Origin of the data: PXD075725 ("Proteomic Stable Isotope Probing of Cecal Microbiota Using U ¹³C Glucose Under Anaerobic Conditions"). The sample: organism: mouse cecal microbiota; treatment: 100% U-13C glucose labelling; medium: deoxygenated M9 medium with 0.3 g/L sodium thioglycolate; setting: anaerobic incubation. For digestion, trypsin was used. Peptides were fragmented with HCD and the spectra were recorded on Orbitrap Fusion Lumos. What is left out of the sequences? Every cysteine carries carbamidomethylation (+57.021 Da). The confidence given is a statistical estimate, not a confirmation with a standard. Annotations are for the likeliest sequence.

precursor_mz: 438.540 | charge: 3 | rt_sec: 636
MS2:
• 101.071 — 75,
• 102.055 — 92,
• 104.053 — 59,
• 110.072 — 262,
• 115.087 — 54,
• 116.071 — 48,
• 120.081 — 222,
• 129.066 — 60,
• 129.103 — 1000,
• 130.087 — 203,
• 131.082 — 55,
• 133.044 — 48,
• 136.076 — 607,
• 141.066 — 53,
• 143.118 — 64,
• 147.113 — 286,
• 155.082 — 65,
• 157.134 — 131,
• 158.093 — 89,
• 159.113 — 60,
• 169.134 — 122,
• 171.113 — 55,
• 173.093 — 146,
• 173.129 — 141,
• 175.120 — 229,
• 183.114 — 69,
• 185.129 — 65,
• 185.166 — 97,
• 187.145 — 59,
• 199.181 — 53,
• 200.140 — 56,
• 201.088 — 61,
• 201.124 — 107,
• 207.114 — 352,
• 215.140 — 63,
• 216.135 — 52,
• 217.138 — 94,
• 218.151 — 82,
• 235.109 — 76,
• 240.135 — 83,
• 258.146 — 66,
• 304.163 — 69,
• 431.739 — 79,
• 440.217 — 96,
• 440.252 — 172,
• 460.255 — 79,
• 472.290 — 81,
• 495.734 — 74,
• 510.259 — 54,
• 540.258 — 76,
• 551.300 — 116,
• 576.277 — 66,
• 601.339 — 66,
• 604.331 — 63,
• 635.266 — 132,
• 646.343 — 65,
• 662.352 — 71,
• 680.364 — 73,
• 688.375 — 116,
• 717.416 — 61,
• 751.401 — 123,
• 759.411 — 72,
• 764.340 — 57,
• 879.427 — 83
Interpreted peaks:
m/z 147.11: y1 +K
m/z 879.43: y7
m/z 440.22: y7++
m/z 540.26: y9++ +AE
m/z 235.11: b2 +AY
m/z 129.10: y1-H2O
m/z 130.09: y1-NH3
m/z 495.73: y8-H2O++
m/z 207.11: a2
m/z 102.06: Imm-E
m/z 133.04: Imm-C(cam)
m/z 136.08: Imm-Y
Call: AYAECESKLDK
Probability correct: 0.90
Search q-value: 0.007